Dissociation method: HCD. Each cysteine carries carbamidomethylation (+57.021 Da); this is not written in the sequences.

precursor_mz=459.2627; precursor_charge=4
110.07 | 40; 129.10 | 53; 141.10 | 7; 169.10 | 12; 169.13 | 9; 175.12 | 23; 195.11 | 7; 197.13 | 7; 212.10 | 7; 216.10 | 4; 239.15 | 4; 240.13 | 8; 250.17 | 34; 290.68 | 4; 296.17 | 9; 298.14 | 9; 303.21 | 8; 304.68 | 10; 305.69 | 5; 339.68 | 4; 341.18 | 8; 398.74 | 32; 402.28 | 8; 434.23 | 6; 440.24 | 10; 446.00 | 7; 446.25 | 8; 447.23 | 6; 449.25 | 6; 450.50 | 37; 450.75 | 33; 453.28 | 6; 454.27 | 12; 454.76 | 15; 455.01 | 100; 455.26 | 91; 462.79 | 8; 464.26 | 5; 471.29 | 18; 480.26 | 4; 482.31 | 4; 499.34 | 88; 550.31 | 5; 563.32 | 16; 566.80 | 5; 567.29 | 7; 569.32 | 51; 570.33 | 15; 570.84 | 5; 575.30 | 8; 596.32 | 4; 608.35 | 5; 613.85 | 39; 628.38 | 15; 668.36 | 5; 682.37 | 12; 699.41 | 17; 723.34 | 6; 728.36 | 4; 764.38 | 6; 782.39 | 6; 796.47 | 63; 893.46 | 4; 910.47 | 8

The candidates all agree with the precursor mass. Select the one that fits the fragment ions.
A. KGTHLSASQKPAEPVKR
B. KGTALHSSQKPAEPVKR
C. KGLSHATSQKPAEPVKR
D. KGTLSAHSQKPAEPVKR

Choice B (KGTALHSSQKPAEPVKR).

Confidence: 0.99
Assignments: imm H = 110.07, b2-NH3 = 169.10, int. PV-CO = 169.13, y1 = 175.12, int. PV = 197.13, int. SQ = 216.10, y4 2+ = 250.17, b6-NH3 2+ = 296.17, int. PAE = 298.14, y2 = 303.21, b6 2+ = 304.68, y5-H2O 2+ = 305.69, b7-NH3 2+ = 339.68, b4-NH3 = 341.18, y7 2+ = 398.74, y3 = 402.28, b9-NH3 2+ = 447.23, b5-H2O = 453.28, b5-NH3 = 454.27, precursor-H2O 4+ = 454.76, precursor-NH3 4+ = 455.01, y12 3+ = 455.26, y8 2+ = 462.79, b5 = 471.29, y4-NH3 = 482.31, y4 = 499.34, y15 3+ = 550.31, y16 3+ = 569.32, y10 2+ = 570.33, b6 = 608.35, y11 2+ = 613.85, y5 = 628.38, b13 2+ = 668.36, y12 2+ = 682.37, y6 = 699.41, y7 = 796.47, b9 = 910.47